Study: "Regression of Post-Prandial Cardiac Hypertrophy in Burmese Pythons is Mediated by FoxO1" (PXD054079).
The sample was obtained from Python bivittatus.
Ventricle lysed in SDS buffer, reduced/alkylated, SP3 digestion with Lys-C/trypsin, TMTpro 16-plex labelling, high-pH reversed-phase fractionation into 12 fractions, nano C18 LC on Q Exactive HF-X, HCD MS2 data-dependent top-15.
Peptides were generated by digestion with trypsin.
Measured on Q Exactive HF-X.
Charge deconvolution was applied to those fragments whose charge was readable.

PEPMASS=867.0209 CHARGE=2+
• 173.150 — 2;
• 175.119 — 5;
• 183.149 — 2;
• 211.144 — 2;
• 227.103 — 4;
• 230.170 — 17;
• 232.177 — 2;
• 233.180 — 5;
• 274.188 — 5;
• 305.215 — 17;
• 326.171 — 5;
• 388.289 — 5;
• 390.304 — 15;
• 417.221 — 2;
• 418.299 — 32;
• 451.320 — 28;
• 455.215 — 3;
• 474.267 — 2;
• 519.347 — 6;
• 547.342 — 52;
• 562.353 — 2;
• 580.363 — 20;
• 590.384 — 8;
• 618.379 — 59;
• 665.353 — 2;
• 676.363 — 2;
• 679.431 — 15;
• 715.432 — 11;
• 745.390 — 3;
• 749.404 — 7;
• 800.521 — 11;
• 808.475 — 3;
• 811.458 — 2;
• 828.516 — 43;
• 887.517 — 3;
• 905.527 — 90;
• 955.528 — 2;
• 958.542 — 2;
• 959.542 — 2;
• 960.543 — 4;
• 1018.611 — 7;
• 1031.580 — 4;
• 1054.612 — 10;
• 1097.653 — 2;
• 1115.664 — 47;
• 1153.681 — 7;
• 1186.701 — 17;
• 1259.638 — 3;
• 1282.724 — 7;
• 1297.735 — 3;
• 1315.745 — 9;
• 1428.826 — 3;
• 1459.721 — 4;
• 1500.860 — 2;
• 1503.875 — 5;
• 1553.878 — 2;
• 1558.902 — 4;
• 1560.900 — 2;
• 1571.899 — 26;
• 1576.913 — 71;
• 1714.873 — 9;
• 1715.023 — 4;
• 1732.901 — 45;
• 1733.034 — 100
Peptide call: [TMTpro]-LEAPLPEVEK[TMTpro]
Assignment confidence: 0.99
Formula: C67[13C]14H135N13[15N]4O23
Calculated mass: 1732.0268 Da
Mass error: +0.3 ppm
Protein match: Titin (TTN, A0A9F5I8Y1)
Protein positions: 9110-9119
Organism: Python bivittatus
Neutral mass: 1732.027 Da
Stretches of unproven order: none
Explained peaks: internal-PL-28 183.149, internal-PL 211.144, internal-PE 227.103, cleaved tag 305.215, internal-PEV 326.171, a1 390.304, b1 418.299, y1 451.320, internal-PEVE 455.215, a2 519.347, b2 547.342, y2-18 562.353, y2 580.363, a3 590.384, b3 618.379, internal-PLPEVE 665.353, y3 679.431, b4 715.432, a5 800.521, y4 808.475, b5 828.516, y5-18 887.517, y5 905.527, y6 1018.611, b7 1054.612, y7-18 1097.653, y7 1115.664, b8 1153.681, y8 1186.701, b9 1282.724, y9-18 1297.735, y9 1315.745, p 1733.034